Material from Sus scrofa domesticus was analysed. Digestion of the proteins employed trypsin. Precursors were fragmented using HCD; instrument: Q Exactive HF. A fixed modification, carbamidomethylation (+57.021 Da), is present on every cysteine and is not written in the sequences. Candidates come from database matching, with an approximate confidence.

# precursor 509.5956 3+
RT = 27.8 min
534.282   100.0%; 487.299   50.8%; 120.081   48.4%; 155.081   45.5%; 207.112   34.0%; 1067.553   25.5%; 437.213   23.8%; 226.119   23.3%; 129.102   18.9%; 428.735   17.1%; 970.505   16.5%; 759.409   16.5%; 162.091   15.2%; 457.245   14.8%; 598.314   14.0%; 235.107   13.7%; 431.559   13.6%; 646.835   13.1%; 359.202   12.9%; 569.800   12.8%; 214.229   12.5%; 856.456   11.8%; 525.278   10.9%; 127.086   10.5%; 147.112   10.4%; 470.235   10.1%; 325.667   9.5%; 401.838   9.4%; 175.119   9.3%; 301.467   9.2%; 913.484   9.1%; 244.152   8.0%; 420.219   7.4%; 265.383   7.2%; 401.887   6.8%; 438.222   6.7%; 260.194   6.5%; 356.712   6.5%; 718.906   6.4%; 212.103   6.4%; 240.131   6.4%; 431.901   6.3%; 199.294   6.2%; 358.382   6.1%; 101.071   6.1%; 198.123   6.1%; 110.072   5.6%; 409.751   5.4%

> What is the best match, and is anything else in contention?
FSPGAPGGPGSQPSRK, 99%

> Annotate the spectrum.
101.071,immonium Q
120.081,immonium F
127.086,int. PG-CO
129.102,y1-H2O
147.112,y1
155.081,int. PG
198.123,int. QP-CO
207.112,a2
212.103,int. PGG
226.119,int. QP
235.107,b2
244.152,y4++
420.219,y8-NH3++
428.735,y8++
431.559,y14+++
437.213,int. PGAPGG
457.245,y9++
487.299,y4
525.278,y11-H2O++
534.282,y11++
569.800,y12++
598.314,y13++
646.835,y14++
759.409,y7
856.456,y8
913.484,y9
970.505,y10
1067.553,y11